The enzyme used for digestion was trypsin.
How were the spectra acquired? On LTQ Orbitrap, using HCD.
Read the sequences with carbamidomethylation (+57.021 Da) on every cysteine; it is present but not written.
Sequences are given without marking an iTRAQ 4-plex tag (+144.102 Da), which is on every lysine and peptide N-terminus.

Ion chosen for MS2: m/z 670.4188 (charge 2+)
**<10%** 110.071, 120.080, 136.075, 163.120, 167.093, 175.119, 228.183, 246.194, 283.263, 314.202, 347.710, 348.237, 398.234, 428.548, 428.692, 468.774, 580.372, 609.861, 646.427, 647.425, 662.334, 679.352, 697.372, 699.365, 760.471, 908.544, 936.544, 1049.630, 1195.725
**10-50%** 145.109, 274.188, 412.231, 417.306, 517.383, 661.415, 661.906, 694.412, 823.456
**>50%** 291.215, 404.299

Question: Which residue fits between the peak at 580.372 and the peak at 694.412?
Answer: Spacing 114.040 -> asparagine (N), residue mass 114.043.

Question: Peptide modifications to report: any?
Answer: The answer is no.

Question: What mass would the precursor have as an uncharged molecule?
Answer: The m/z less the proton mass (1.00728), all multiplied by 2, is 1338.823 Da.

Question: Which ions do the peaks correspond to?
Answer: 291.215 (y1), 404.299 (y2), 517.383 (y3), 646.427 (y4), 760.471 (y5), 417.306 (b1), 580.372 (b2), 694.412 (b3), 823.456 (b4), 412.231 (b4 2+), 936.544 (b5), 468.774 (b5 2+), 1049.630 (b6), 274.188 (y1-NH3), 908.544 (a5), 661.415 (parent-H2O 2+), 661.906 (parent-NH3 2+), 136.075 (imm Y), 145.109 (intact tag)

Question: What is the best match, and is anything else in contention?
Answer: KYNELLK
Assignment confidence: 99%

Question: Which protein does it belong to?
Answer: Clusterin (CLU, P10909), residues 340 to 346.

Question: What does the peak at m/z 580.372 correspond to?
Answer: You are looking at b2 at m/z 580.372, which corresponds to the first 2 residues (KY), charge 1+.